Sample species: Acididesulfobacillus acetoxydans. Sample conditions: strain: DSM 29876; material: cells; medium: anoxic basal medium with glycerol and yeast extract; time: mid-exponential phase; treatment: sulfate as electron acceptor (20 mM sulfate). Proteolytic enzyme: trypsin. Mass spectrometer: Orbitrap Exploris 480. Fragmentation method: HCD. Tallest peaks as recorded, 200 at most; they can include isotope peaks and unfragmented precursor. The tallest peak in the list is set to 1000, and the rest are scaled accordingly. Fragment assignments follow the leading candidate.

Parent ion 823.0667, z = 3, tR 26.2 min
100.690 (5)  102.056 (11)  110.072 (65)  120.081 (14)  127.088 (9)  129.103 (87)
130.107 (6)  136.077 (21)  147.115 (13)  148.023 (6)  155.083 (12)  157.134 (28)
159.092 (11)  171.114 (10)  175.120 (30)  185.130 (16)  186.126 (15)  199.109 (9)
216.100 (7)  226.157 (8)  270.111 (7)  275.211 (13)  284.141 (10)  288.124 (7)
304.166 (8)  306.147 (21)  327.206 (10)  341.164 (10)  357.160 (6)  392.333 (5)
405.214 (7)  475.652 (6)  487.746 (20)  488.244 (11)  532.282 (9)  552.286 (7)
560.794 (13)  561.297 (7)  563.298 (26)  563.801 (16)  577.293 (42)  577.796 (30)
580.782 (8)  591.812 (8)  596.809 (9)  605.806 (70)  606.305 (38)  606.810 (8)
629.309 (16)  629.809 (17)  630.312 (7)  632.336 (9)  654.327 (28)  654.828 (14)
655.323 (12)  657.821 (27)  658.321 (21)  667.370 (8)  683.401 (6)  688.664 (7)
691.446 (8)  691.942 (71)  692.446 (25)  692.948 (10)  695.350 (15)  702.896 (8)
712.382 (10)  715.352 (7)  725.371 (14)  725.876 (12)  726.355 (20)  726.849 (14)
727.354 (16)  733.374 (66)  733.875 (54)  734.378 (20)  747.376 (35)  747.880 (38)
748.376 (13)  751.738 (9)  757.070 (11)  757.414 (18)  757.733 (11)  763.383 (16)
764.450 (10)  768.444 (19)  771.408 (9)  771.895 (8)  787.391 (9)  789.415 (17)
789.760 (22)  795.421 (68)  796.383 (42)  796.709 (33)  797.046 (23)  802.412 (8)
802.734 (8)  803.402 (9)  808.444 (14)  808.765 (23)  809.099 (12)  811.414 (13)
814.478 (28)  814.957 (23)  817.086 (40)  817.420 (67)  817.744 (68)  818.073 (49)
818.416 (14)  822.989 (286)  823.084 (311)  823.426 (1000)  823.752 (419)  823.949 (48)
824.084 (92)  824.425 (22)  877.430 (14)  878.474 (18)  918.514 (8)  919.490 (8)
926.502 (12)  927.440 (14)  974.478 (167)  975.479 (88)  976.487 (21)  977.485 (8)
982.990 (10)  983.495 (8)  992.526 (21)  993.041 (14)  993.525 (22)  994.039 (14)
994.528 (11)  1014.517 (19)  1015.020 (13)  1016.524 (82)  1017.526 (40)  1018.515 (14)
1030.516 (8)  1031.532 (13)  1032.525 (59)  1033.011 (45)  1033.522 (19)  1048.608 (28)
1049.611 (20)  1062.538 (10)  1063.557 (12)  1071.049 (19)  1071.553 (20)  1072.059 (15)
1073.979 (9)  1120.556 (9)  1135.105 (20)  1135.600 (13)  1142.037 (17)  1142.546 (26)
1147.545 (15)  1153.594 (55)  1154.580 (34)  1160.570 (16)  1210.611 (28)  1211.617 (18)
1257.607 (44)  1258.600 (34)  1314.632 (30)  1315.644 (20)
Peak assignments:
175.120: y1
304.166: y2
405.214: y3
632.336: y5
763.383: y6
877.430: y7
974.478: y8
487.746: y8^2+
1160.570: y9
580.782: y9^2+
1257.607: y10
629.309: y10^2+
1314.632: y11
657.821: y11^2+
726.355: y12^2+
1142.037: y20^2+
185.130: b2
327.206: b4
683.401: b7
1016.524: b10
1153.594: b11
577.293: b11^2+
1210.611: b12
605.806: b12^2+
654.327: b13^2+
747.376: b14^2+
1142.546: y9-H2O
596.809: b12-H2O^2+
787.391: b15-NH3^2+
157.134: a2
817.086: precursor-H2O^3+
341.164: internal GPW
102.056: imm. E
110.072: imm. H
120.081: imm. F
159.092: imm. W
488.244: y8^2+ isotope
577.796: b11^2+ isotope
606.305: b12^2+ isotope
606.810: b12^2+ 2nd isotope
629.809: y10^2+ isotope
630.312: y10^2+ 2nd isotope
654.828: b13^2+ isotope
658.321: y11^2+ isotope
747.880: b14^2+ isotope
748.376: b14^2+ 2nd isotope
817.420: precursor-H2O^3+ isotope
975.479: y8 isotope
976.487: y8 2nd isotope
977.485: y8 3rd isotope
1017.526: b10 isotope
1211.617: b12 isotope
1258.600: y10 isotope
1315.644: y11 isotope
Candidate: AIAAAREAFDHGPWPNMQVTER (prob. 0.90)
Modifications: none; Calculated monoisotopic mass: 2466.1863 Da; Mass error: -3.2 ppm; Intensity explained: 27%; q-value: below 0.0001; Protein's organism: Acididesulfobacillus acetoxydans; Residues whose order the peaks leave open: A1-I2, A5-E7, A8-D10, Q18-V19